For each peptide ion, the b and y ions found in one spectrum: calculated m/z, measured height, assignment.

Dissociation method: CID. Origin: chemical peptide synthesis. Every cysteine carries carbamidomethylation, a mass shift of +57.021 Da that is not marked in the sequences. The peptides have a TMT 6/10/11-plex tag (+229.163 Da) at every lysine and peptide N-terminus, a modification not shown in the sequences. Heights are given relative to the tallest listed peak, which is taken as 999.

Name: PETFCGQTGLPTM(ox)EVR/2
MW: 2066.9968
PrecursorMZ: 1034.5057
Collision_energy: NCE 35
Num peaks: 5
456.266 200 b2+
748.366 200 y6+
1049.492 200 b7+
1207.562 200 b9+
1320.646 999 b10+

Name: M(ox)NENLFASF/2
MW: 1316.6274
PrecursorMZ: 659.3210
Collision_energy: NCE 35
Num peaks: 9
253.118 500 y2+
324.155 178 y3+
471.224 321 y4+
584.308 71 y5+
620.291 71 b3+
734.334 107 b4+
847.418 928 b5+
994.487 749 b6+
1065.524 999 b7+

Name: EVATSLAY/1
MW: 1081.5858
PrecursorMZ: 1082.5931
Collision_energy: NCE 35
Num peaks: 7
359.213 294 b1+
458.281 431 b2+
529.318 470 b3+
630.366 450 b4+
717.398 744 b5+
830.482 764 b6+
901.519 999 b7+

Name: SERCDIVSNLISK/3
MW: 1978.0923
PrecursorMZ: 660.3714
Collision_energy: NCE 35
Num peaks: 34
288.700 10 y3++
301.677 60 b3++
317.202 10 b1+
376.276 210 y1+
381.692 30 b4++
402.263 30 y5++
439.205 529 b5++
445.779 20 y6++
446.245 50 b2+
463.308 529 y2+
495.313 10 y7++
495.747 110 b6++
545.282 100 b7++
551.855 10 y8++
576.392 460 y3+
588.798 140 b8++
602.346 50 b3+
609.369 110 y9++
645.819 999 b9++
689.476 130 y4+
702.361 669 b10++
758.903 310 b11++
762.377 40 b4+
802.419 60 b12++
803.519 90 y5+
831.956 30 y12++
877.404 40 b5+
890.551 120 y6+
989.619 50 y7+
990.488 50 b6+
1089.556 30 b7+
1102.703 110 y8+
1290.631 20 b9+
1516.799 10 b11+

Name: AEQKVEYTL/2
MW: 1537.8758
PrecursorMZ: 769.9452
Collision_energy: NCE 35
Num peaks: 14
301.207 30 b1+
430.250 90 b2+
458.287 130 b4++
507.821 190 b5++
558.308 140 b3+
572.342 999 b6++
653.874 699 b7++
704.398 370 b8++
915.566 40 b4+
981.582 40 y6+
1014.635 30 b5+
1109.640 70 y7+
1143.677 30 b6+
1238.683 50 y8+

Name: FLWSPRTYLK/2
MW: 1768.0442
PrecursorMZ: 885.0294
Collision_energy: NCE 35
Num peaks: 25
376.276 999 y1+
377.239 999 b1+
455.290 36 y5++
489.360 214 y2+
490.323 856 b2+
503.816 71 y6++
508.798 71 b6++
547.332 214 y7++
559.321 71 b7++
640.372 642 y8++
652.423 214 y3+
676.402 535 b3+
696.914 428 y9++
753.471 500 y4+
763.434 535 b4+
860.487 642 b5+
909.572 36 y5+
1006.625 678 y6+
1016.588 178 b6+
1093.657 749 y7+
1117.636 107 b7+
1279.736 928 y8+
1280.699 606 b8+
1392.820 820 y9+
1393.783 928 b9+